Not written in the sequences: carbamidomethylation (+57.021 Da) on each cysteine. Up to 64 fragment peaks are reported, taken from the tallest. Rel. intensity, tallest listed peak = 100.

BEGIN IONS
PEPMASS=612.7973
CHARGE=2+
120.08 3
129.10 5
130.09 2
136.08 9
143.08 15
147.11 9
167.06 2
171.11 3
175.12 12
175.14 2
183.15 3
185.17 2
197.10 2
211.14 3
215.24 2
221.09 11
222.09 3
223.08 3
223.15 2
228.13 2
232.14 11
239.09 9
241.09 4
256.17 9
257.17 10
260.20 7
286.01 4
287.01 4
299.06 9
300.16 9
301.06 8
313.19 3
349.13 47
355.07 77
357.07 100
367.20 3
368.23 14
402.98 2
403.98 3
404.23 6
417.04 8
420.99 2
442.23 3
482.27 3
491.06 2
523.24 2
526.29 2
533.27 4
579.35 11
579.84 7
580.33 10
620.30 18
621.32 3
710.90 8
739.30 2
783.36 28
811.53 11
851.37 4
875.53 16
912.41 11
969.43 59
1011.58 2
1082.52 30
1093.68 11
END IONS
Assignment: (carb)-VLGEYSEATGR
Assignment confidence: probable
Chemical formula: C51H81N15O20
Explained intensity: 33%
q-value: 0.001
Identified fragments: immonium Y (136.08), b1 (143.08), y1 (175.12), y2 (232.14), b2 (256.17), LGE internal (300.16), b3 (313.19), y4 (404.23), b4 (442.23), y5 (533.27), y6 (620.30), y7 (783.36), y8 (912.41), y9 (969.43), y10 (1082.52)

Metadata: The study covers Spodoptera frugiperda and Trichoplusia ni. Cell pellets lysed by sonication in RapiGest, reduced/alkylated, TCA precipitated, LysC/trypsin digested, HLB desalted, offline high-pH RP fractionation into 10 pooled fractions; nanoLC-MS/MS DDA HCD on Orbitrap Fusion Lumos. Recorded for this sample: strain: High Five; material: cells; extract: tryptic peptides, high pH reversed-phase prefractionated; method: MaxQuant Andromeda peak list, HCD FTMS. Proteolysis: trypsin. The peak lists were processed by MaxQuant, which moves fragments of known charge to their 1+ m/z.